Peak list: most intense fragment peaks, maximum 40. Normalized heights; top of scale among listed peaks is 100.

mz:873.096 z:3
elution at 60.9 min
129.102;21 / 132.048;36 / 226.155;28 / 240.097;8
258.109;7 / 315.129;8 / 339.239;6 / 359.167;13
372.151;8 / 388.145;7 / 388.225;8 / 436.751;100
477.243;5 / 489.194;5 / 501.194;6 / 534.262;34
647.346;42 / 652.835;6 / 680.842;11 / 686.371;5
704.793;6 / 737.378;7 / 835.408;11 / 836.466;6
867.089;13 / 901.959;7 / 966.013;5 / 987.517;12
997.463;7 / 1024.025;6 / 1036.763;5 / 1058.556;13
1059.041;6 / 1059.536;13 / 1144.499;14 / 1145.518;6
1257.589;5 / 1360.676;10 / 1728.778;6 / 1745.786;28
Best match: (+42.01)-ASGGGEADKSLEIGSGTADPKIGGTGSR
Probability correct: 99%
Also possible: none close
Mods: acetylation on the N-terminus
Calculated mass: 2616.2627 Da
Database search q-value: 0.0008
Neutral mass: 2616.266 Da
Residues the ladder does not order: S2-G3, A7-D8, S10-E12, G14-T17, G24-R28
Fragment annotation: 436.751 = y9++ | 647.346 = y7 | 534.262 = y6 | 226.155 = int(PK) | 1745.786 = b19 | 1144.499 = b12 | 1059.536 = y22++ isotope | 1058.556 = y11 | 867.089 = p-H2O+++ | 987.517 = y10 | 835.408 = y27+++ | 680.842 = y15++ | 1360.676 = y15 | 315.129 = b4 | 388.225 = y8++ | 372.151 = b5 | 240.097 = b3-H2O | 737.378 = y16++ | 997.463 = b11-H2O | 901.959 = y19++ | 258.109 = b3 | 1059.041 = y22++ | 501.194 = b6 | 339.239 = int(PKI) | 1728.778 = b19-NH3 | 966.013 = y20++ | 1257.589 = b13 | 477.243 = y5

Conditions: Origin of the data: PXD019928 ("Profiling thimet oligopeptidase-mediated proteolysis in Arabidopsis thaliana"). The sample derives from Arabidopsis thaliana. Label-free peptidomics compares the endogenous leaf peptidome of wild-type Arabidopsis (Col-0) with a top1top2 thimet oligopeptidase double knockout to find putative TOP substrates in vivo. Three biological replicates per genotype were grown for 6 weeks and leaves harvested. Sample details: strain: Col-0; material: leaf (rosette); genotype: wild type; time: 6 weeks; extract: TCA/acetone extract, SCX peptide enrichment. Proteins were proteolysed with trypsin. What were the spectra measured on? Q Exactive HF-X.